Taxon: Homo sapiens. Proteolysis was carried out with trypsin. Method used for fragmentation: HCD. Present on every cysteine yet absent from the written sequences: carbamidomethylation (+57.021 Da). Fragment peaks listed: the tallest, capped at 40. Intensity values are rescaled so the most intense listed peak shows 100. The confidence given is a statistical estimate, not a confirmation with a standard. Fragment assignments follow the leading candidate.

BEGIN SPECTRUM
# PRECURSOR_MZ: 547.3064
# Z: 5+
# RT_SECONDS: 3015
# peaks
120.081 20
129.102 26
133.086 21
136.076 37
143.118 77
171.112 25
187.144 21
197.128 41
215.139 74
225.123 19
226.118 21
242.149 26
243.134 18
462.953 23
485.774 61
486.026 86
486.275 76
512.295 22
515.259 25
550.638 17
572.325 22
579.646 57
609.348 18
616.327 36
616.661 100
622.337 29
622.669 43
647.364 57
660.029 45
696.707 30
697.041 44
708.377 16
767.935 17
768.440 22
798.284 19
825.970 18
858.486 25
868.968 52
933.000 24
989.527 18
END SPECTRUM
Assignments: y5 = 708.377, y13++ = 767.935, y13+++ = 512.295, y14+++ = 550.638, y15++ = 868.968, y15+++ = 579.646, y16++ = 933.000, y16+++ = 622.337, y17++ = 989.527, y17+++ = 660.029, b2 = 171.112, a2 = 143.118, imm. F = 120.081, y16+++ 13C = 622.669, y13++ 13C = 768.440
Possible sequences: {"GIELTLQIQSDTGVRATLKEFKER": "90%"}
Modified residues: none
Formula: C119H202N34O39
Theoretical neutral mass: 2731.4868 Da
Source protein: Serine hydroxymethyltransferase, cytosolic (SHMT1, P34896)
Organism: Homo sapiens
Neutral mass: 2731.496 Da